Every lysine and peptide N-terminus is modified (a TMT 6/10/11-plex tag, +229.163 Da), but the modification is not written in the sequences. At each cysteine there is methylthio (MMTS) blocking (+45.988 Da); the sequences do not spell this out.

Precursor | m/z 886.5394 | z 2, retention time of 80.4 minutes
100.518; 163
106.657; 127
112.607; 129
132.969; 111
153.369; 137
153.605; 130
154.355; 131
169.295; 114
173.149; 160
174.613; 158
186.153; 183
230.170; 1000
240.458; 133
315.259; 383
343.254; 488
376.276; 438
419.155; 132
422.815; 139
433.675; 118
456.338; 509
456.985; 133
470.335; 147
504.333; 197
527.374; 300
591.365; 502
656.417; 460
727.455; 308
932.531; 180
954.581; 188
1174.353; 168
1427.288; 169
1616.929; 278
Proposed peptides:
- LLAEALNQVSQK	0.99
Theoretical neutral mass: 1771.0609 Da
Precursor mass error: +1.9 ppm
Explained intensity: 63%
Backbone bonds with an ion: 10 of 11
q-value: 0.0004
Peaks accounted for: 376.276 y_1 | 504.333 y_2 | 591.365 y_3 | 932.531 y_6 | 343.254 b_1 | 456.338 b_2 | 527.374 b_3 | 656.417 b_4 | 727.455 b_5 | 954.581 b_7 | 315.259 a_1 | 230.170 tag ion

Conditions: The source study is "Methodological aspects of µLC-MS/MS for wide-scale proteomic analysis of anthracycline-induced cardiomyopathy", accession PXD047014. The biological material was derived from Oryctolagus cuniculus. Sample details: strain: New Zealand White; material: left ventricular myocardium; tmt channels: daunorubicin-treated and saline control, 3 animals each. Digestion: trypsin. Instrument and fragmentation method: Q Exactive, HCD.